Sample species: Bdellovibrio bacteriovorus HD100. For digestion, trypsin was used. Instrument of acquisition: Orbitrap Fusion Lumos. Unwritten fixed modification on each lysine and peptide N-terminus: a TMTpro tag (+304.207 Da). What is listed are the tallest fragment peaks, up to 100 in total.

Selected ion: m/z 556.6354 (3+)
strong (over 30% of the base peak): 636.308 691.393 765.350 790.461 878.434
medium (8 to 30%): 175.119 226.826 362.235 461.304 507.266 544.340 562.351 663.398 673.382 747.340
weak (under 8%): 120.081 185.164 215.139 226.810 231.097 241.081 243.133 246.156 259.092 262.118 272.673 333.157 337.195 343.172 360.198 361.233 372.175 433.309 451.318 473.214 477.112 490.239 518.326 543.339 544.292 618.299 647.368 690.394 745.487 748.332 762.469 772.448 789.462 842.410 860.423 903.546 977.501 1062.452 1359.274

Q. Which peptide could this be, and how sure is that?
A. GVTEVLEEFNAR
Estimated probability: 99%
Lower-ranked matches: none

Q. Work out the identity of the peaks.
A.
175.12  y1
246.16  y2
360.20  y3
507.27  y4
636.31  y5
765.35  y6
878.43  y7
977.50  y8
362.24  b1
461.30  b2
562.35  b3
691.39  b4
790.46  b5
903.55  b6
343.17  y3-NH3
490.24  y4-NH3
618.30  y5-H2O
747.34  y6-H2O
748.33  y6-NH3
860.42  y7-H2O
544.34  b3-H2O
673.38  b4-H2O
772.45  b5-H2O
433.31  a2
663.40  a4
762.47  a5
215.14  int(LE-CO)
231.10  int(TE)
241.08  int(EE-H2O)
243.13  int(LE)
259.09  int(EE)
262.12  int(FN)
333.16  int(FNA)
372.18  int(LEE)
120.08  immonium F

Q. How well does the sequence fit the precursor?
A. The expected m/z is 556.6356, making the error -0.4 ppm.